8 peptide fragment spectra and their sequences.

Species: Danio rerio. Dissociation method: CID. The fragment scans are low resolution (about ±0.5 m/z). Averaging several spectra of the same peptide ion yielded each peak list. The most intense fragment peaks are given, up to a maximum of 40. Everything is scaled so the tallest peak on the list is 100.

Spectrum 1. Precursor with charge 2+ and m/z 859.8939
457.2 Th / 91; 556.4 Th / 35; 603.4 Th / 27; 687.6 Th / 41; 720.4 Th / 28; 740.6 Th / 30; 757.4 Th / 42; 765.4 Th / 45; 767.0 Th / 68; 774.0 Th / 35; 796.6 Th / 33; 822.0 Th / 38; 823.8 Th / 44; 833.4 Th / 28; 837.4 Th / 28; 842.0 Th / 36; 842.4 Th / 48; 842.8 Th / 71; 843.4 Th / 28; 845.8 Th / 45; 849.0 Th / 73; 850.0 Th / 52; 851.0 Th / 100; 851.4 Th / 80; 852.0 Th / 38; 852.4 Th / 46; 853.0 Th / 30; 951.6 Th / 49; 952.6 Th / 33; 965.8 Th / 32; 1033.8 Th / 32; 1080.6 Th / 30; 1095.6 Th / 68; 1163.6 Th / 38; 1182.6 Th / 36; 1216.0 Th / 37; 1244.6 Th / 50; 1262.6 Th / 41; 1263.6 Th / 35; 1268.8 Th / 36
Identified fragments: y3 at 457.2; y4 at 556.4; y5 at 687.6; y7 at 951.6; y8 at 1080.6; y10 at 1268.8; y12++ at 774.0; b10 at 1163.6; b11 at 1262.6; y6-NH3 at 833.4; prec-H2O++ at 851.0; y7 isotope at 952.6; b11 isotope at 1263.6
Rank 1: ATMFSTETYMVFYK, 0.99

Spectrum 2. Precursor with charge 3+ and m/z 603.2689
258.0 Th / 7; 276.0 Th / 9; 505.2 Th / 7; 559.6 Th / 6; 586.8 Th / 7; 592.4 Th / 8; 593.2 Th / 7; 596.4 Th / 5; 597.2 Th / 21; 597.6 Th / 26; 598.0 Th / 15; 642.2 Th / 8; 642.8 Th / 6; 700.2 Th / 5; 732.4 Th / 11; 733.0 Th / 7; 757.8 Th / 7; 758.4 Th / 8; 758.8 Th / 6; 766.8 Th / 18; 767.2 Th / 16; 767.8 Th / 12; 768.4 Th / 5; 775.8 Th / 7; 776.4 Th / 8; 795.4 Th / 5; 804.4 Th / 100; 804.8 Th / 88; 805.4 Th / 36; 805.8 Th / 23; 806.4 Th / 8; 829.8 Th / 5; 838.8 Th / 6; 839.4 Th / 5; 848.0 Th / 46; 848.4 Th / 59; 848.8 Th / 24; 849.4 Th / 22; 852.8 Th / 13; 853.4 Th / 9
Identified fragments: y2 at 276.0; y6 at 642.2; y10++ at 586.8; y12++ at 732.4; y13++ at 775.8; y14++ at 804.4; y15++ at 848.0; b14++ or y13-H2O++ at 766.8; prec-H2O+++ at 597.6
Rank 1: ISGSYQYYFGHGGDEK, 0.99

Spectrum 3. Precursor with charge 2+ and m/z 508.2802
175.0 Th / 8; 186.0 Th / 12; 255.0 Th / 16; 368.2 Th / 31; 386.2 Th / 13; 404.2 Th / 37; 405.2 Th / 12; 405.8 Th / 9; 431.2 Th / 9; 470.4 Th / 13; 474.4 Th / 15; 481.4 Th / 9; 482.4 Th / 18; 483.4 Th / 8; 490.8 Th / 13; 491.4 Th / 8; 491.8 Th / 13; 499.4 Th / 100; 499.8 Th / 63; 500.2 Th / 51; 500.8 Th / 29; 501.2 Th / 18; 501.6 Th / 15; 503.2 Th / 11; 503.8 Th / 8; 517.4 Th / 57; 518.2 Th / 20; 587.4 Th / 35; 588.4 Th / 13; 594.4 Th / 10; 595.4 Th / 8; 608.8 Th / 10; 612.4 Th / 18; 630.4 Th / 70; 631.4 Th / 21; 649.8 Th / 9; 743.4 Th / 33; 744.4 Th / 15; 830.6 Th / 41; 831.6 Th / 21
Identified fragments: y1 at 175.0; y3 at 404.2; y4 at 517.4; y5 at 630.4; y6 at 743.4; y7 at 830.6; b2 at 186.0; b4 at 386.2; b6 at 612.4; b3-H2O at 255.0; b4-H2O at 368.2; b5-H2O at 481.4; b5-NH3 at 482.4; b6-H2O at 594.4; y3 isotope at 405.2; b5-NH3 isotope at 483.4; y5 isotope at 631.4; y6 isotope at 744.4; y7 isotope at 831.6
Rank 1: NASLLINDR, 0.99

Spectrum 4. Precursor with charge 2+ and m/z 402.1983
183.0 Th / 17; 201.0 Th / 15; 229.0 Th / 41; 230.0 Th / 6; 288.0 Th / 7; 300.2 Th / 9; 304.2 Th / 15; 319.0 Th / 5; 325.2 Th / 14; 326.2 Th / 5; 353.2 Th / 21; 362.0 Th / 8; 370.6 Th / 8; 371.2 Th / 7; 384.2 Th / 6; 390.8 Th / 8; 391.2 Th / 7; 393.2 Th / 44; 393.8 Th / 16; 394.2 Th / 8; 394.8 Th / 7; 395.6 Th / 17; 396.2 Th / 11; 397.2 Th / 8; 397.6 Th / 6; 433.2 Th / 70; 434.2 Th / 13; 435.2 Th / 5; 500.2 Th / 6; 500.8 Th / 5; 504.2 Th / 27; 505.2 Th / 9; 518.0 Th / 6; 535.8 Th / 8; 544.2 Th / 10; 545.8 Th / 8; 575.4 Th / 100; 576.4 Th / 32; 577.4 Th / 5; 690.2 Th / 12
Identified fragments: y2 at 304.2; y3 at 433.2; y4 at 504.2; y5 at 575.4; y6 at 690.2; b2 at 229.0; b3 at 300.2; b4 at 371.2; b5 at 500.2; b4-H2O at 353.2; a2 at 201.0; prec-H2O++ at 393.2; y3 isotope at 434.2; y4 isotope at 505.2; y5 isotope at 576.4
Rank 1: LDAAEER, 0.98

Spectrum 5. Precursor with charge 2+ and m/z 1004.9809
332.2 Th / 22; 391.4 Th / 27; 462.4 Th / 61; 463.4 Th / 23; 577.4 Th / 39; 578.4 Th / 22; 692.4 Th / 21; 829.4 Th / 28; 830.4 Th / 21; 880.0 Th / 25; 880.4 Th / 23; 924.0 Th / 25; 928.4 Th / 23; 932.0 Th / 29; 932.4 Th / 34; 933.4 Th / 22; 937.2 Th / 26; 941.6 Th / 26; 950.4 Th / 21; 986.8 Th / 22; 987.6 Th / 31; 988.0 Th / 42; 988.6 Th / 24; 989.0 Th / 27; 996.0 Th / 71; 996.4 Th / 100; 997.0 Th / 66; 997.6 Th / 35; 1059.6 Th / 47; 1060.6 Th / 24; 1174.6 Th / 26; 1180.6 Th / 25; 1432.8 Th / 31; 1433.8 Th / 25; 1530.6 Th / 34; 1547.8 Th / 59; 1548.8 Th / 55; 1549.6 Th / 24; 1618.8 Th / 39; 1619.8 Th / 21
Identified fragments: y3 at 391.4; y4 at 462.4; y5 at 577.4; y6 at 692.4; y7 at 829.4; y8 at 928.4; y9 at 1059.6; y10 at 1174.6; y13 at 1530.6; y15++ at 880.0; b10 at 1180.6; b12 at 1432.8; b13 at 1547.8; b14 at 1618.8; b16++ at 932.0; b3-H2O at 332.2; prec-H2O++ at 996.4; y4 isotope at 463.4; y9 isotope at 1060.6; b12 isotope at 1433.8; b13 isotope at 1548.8; b14 isotope at 1619.8
Rank 1: HLVENNKDMVHDDAPFK, 0.99

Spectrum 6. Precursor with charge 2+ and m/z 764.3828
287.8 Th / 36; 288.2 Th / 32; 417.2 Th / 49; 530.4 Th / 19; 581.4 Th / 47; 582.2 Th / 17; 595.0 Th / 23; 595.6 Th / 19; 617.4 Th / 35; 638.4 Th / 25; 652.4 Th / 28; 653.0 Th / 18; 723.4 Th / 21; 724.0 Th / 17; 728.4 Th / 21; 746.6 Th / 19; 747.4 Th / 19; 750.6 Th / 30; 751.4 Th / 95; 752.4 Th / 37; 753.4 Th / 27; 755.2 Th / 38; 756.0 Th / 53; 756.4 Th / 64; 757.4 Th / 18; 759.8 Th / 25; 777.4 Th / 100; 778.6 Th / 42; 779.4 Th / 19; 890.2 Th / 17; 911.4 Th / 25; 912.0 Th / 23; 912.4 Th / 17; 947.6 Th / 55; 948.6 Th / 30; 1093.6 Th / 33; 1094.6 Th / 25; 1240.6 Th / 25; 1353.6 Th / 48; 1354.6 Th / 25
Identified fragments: y2 at 288.2; y3 at 417.2; y4 at 530.4; y5 at 617.4; y6 at 777.4; y8 at 947.6; y10++ at 595.6; y11++ at 652.4; b5 at 581.4; b6 at 638.4; b7 at 751.4; b8 at 911.4; b11 at 1240.6; b12 at 1353.6; b10-H2O at 1093.6; a7 at 723.4; prec-H2O++ at 755.2; b7 isotope at 752.4; y6 isotope at 778.6; y8 isotope at 948.6; b10-H2O isotope at 1094.6; b12 isotope at 1354.6
Rank 1: Q[Gln->pyro-Glu]INNQGIC[Carbamidomethyl]SLEIR, 0.99

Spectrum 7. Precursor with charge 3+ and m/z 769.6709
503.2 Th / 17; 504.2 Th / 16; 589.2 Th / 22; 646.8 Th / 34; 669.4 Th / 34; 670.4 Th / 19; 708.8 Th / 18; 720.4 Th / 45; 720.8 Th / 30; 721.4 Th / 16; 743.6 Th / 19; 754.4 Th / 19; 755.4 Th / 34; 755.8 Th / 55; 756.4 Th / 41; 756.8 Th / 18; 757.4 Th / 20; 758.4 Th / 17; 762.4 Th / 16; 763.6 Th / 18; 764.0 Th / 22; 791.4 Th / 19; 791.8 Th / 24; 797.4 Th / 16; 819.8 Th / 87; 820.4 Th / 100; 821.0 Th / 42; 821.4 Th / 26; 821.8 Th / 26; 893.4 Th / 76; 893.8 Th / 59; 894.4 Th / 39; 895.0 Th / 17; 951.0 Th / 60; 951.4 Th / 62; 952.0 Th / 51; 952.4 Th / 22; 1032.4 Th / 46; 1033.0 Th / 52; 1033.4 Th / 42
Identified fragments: y11++ at 589.2; y12++ at 646.8; y13++ at 720.4; y14++ at 755.8; y15++ at 791.8; y16++ at 819.8; y17++ at 893.4; y18++ at 951.4; y19++ at 1032.4; b6 at 669.4; b8 at 797.4; prec-H2O+++ at 764.0; b6 isotope at 670.4
Rank 1: GGEYDFGAAFDGDGDRNM[Oxidation]VLGK, 0.90

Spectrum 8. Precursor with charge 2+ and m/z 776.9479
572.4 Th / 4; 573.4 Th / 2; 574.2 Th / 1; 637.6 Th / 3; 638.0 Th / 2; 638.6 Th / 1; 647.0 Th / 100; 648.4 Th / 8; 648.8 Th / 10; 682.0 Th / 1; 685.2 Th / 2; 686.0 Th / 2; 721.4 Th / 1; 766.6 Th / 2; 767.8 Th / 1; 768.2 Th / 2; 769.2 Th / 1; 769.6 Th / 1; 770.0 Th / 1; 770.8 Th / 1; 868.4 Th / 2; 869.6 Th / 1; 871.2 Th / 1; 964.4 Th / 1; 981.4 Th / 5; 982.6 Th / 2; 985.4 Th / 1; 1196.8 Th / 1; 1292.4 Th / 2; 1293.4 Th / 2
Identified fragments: y5 at 572.4; y6 at 685.2; y11++ at 647.0; b8 at 981.4; y11-H2O++ at 637.6; y5 isotope at 573.4; b8 isotope at 982.6
Rank 1: FLPPINWIPVTQK, 0.90